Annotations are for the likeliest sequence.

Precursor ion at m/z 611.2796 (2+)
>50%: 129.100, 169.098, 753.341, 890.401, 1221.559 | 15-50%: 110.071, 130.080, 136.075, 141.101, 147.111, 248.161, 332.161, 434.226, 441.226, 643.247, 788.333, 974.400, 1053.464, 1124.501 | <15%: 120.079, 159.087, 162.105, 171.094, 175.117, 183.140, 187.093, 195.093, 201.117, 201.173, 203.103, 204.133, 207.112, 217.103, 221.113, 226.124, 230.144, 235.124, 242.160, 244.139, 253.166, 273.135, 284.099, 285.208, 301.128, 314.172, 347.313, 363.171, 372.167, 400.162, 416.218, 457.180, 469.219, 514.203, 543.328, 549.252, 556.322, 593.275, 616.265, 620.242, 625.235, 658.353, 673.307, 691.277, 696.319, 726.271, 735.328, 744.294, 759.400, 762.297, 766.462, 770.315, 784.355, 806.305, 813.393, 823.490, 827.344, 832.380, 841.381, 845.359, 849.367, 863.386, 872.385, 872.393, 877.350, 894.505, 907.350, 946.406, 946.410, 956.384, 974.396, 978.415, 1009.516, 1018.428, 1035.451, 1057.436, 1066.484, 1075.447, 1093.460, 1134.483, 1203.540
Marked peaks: immonium H = 110.071 | immonium F = 120.079 | immonium Y = 136.075 | a2 = 141.101 | y1 = 147.111 | b2 = 169.098 | y2 = 248.161 | internal YH-CO = 273.135 | internal YH = 301.128 | b3 = 332.161 | internal AYH = 372.167 | y4-H2O = 416.218 | y4 = 434.226 | a4 = 441.226 | internal HGFD = 457.180 | b4 = 469.219 | y5 = 549.252 | b6 = 673.307 | y6 = 696.319 | y7-H2O = 735.328 | y7 = 753.341 | b7 = 788.333 | b8-H2O = 827.344 | b8 = 845.359 | y8-H2O = 872.393 | y8 = 890.401 | a9 = 946.406 | b9-H2O = 956.384 | b9 = 974.400 | y9-H2O = 1035.451 | y9 = 1053.464 | b10-H2O = 1057.436 | b10 = 1075.447 | y10 = 1124.501 | p = 1221.559
Ranking:
* PAYHGFDGETK (99%)
Monoisotopic mass: 1220.5462 Da; Explained intensity: 69%; Backbone bonds with an ion: 10 of 10; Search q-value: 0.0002; Precursor neutral mass: 1220.545 Da; Termini: one end was not made by the enzyme; Order taken from the database: none

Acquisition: The digest was prepared with trypsin.